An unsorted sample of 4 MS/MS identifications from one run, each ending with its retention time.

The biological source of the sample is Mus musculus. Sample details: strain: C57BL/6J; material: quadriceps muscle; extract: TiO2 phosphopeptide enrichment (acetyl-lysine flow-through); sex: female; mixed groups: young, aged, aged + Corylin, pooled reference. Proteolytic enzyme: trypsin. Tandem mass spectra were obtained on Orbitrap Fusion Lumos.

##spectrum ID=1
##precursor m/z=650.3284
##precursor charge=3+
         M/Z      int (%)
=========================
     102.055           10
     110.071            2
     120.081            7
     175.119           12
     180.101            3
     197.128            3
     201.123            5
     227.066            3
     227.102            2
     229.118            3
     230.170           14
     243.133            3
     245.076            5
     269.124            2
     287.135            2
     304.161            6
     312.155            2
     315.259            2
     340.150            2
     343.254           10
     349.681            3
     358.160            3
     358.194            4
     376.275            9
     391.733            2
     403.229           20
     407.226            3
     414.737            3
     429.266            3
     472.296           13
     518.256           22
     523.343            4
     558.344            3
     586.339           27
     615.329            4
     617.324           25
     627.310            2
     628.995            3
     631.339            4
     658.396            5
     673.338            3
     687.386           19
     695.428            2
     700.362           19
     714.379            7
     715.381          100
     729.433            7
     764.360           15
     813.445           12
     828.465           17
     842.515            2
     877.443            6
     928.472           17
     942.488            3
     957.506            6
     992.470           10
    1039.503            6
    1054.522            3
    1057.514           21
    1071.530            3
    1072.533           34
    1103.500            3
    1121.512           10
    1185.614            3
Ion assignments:
mz,ion
175.119,y1
304.161,y2
403.229,y3
518.256,y4
617.324,y5
764.360,y6
877.443,y7
992.470,y8
1121.512,y9
343.254,b1
472.296,b2
586.339,b3
715.381,b4
828.465,b5
957.506,b6
1072.533,b7
1185.614,b8
287.135,y2-NH3
700.362,y6-CH4SO
813.445,y7-CH4SO
928.472,y8-CH4SO
1057.514,y9-CH4SO
1103.500,y9-H2O
1054.522,b7-H2O
315.259,a1
558.344,a3
687.386,a4
628.995,precursor-CH4SO 3+
201.123,DL-CO internal
227.066,ED-H2O internal
229.118,DL internal
243.133,EI internal
245.076,ED internal
340.150,IED-H2O internal
358.160,IED internal
102.055,Imm-E
230.170,cleaved tag
Peptide: (+229.16)-LQ(+0.98)NEIEDLM(+15.99)VDVER
Reliability: 95%
Retention time: 74.0 min

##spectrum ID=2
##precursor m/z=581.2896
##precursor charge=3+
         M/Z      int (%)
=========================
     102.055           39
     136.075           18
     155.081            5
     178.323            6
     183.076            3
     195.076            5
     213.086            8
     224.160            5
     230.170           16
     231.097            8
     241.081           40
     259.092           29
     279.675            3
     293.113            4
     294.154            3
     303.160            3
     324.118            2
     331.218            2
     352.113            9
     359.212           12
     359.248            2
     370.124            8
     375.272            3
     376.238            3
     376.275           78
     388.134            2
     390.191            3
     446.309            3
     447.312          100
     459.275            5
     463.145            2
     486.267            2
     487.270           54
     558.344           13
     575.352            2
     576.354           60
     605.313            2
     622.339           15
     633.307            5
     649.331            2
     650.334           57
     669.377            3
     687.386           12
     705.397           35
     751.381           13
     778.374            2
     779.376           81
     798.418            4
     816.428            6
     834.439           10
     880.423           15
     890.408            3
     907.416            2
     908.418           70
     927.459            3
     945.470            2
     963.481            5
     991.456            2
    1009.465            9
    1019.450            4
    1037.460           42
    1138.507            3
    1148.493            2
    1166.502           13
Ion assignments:
mz,ion
376.275,y1
447.312,y2
224.160,y2 2+
576.354,y3
705.397,y4
834.439,y5
963.481,y6
359.212,b1
487.270,b2
650.334,b3
779.376,b4
908.418,b5
1037.460,b6
1166.502,b7
359.248,y1-NH3
558.344,y3-H2O
279.675,y3-H2O 2+
687.386,y4-H2O
816.428,y5-H2O
945.470,y6-H2O
633.307,b3-NH3
890.408,b5-H2O
1019.450,b6-H2O
1148.493,b7-H2O
331.218,a1
459.275,a2
622.339,a3
751.381,a4
880.423,a5
1009.465,a6
1138.507,a7
231.097,EE-CO internal
241.081,EE-H2O internal
259.092,EE internal
293.113,YE internal
370.124,EEE-H2O internal
388.134,EEE internal
102.055,Imm-E
136.075,Imm-Y
230.170,cleaved tag
Peptide: (+229.16)-EQYEEET(+27.99)EAK(+229.16)
Reliability: 90%
Retention time: 28.8 min

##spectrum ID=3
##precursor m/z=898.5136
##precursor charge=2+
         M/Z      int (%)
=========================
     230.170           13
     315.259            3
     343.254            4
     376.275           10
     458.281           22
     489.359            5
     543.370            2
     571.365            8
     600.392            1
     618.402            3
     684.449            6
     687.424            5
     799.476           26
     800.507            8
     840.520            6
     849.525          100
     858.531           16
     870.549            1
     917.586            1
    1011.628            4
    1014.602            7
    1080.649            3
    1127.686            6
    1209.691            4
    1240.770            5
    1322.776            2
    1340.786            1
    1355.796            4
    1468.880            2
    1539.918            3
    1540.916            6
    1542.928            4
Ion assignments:
mz,ion
376.275,y1
489.359,y2
618.402,y3
343.254,b1
458.281,b2
571.365,b3
684.449,b4
799.476,b5
1011.628,b7
600.392,y3-H2O
687.424,y4-H3PO4
800.507,y5-H3PO4
1014.602,y7-H3PO4
1127.686,y8-H3PO4
1240.770,y9-H3PO4
1355.796,y10-H3PO4
1080.649,b8-H3PO4
1209.691,b9-H3PO4
1322.776,b10-H3PO4
315.259,a1
543.370,a3
849.525,precursor-H3PO4 2+
230.170,cleaved tag
Peptide: (+229.16)-LDILDVLS(+79.97)EIK(+229.16)
Reliability: 99%
Retention time: 86.0 min

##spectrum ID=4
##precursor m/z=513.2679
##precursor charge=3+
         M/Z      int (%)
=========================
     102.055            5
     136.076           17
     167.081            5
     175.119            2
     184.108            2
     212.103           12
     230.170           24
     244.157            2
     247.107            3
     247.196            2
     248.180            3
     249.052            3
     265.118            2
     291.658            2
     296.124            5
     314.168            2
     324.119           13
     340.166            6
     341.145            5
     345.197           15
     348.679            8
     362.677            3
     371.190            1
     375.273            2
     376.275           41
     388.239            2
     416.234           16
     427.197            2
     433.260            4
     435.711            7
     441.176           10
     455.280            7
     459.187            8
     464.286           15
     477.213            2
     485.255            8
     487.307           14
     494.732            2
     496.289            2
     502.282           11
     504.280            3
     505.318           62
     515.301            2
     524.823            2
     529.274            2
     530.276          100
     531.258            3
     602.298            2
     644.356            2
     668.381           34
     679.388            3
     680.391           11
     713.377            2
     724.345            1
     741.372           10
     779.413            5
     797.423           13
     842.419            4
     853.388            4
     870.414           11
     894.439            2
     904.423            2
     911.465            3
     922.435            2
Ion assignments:
mz,ion
376.275,y1
505.318,y2
668.381,y3
797.423,y4
911.465,y5
345.197,b1
416.234,b2
530.276,b3
741.372,b5
870.414,b6
487.307,y2-H2O
244.157,y2-H2O 2+
779.413,y4-H2O
894.439,y5-NH3
724.345,b5-NH3
853.388,b6-NH3
388.239,a2
502.282,a3
713.377,a5
842.419,a6
184.108,NP-CO internal
212.103,NP internal
341.145,PNE internal
102.055,Imm-E
136.076,Imm-Y
230.170,cleaved tag
Peptide: (+229.16)-N(+0.98)ANPNEYEK(+229.16)
Reliability: 99%
Retention time: 27.7 min